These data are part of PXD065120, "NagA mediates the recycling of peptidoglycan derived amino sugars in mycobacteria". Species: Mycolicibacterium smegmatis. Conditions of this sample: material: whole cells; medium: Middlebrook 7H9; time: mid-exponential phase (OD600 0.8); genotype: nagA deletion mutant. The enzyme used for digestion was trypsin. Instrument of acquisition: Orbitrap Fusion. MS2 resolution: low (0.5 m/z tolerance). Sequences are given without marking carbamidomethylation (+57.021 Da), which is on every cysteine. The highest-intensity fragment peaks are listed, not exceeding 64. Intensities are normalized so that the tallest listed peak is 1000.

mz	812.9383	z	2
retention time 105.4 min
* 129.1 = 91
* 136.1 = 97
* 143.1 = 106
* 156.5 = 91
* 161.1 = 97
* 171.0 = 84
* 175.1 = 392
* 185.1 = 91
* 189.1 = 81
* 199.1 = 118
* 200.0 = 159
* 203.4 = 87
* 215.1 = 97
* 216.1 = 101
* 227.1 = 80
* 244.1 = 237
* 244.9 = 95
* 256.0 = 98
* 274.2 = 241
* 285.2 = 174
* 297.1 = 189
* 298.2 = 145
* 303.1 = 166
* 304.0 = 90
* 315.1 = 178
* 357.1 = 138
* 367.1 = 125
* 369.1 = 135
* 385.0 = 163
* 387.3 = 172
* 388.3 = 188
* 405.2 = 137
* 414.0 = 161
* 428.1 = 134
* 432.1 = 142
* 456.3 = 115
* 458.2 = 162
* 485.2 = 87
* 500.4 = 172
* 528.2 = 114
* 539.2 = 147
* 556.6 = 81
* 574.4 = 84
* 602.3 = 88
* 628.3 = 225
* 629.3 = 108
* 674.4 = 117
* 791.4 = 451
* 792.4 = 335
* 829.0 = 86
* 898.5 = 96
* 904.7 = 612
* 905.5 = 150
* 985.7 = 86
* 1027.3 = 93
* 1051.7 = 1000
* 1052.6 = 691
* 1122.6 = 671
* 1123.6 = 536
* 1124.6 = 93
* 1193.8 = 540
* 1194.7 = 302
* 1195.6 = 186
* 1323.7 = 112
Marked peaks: 175.1 y1 +R, 274.2 y2 +V, 387.3 y3 +L, 500.4 y4 +L, 628.3 y5 +Q, 791.4 y6 +Y, 904.7 y7 +L, 1051.7 y8 +F, 1122.6 y9 +A, 1193.8 y10 +A, 189.1 b2 +TS, 303.1 b3 +N, 432.1 b4 +E, 574.4 b6 +AA, 171.0 b2-18, 285.2 b3-18, 485.2 b5-18, 161.1 a2, 1323.7 a12, 136.1 imm(Y), 629.3 y5 isotope, 905.5 y7 isotope, 1052.6 y8 isotope, 1123.6 y9 isotope, 1194.7 y10 isotope
Peptide: TSNEAAFLYQLLVR
P(correct): 99%
Modified residues: none
Theoretical neutral mass: 1623.8621 Da
Precursor mass error: -0.0 ppm
Bond coverage: 12 of 13
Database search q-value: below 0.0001
Precursor neutral mass: 1623.862 Da
Order not fixed by the main ion series: T1-S2